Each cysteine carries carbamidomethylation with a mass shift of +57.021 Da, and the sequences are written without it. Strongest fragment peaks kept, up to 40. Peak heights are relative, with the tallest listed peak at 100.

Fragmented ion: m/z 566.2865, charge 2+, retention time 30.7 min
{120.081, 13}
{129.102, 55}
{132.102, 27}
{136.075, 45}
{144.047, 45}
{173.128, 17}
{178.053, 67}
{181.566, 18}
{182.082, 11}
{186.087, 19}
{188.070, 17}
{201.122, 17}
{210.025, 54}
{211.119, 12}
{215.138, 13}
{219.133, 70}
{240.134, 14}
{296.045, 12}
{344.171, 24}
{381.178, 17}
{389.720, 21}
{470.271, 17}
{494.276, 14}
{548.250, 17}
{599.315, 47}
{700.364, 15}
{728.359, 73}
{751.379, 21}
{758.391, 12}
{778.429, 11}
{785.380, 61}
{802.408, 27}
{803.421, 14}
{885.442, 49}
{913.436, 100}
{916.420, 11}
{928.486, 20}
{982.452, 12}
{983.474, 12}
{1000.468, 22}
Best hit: ARLEEEGQSL
Conf.: near certain
Competing matches: -
Mods: none
Intensity explained: 47%
Cleavages seen: 6 of 9
Peak labels: 132.102 (y1+), 186.087 (GQ internal), 201.122 (y2-H2O+), 211.119 (b2-NH3+), 219.133 (y2+), 470.271 (b4+), 599.315 (b5+), 700.364 (a6+), 728.359 (b6+), 785.380 (b7+), 885.442 (a8+), 913.436 (b8+), 982.452 (b9-H2O+), 1000.468 (b9+)

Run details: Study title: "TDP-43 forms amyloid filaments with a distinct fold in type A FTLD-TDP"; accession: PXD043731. Source organism: Homo sapiens. Digest: chymotrypsin. These are HCD spectra acquired on Orbitrap Eclipse.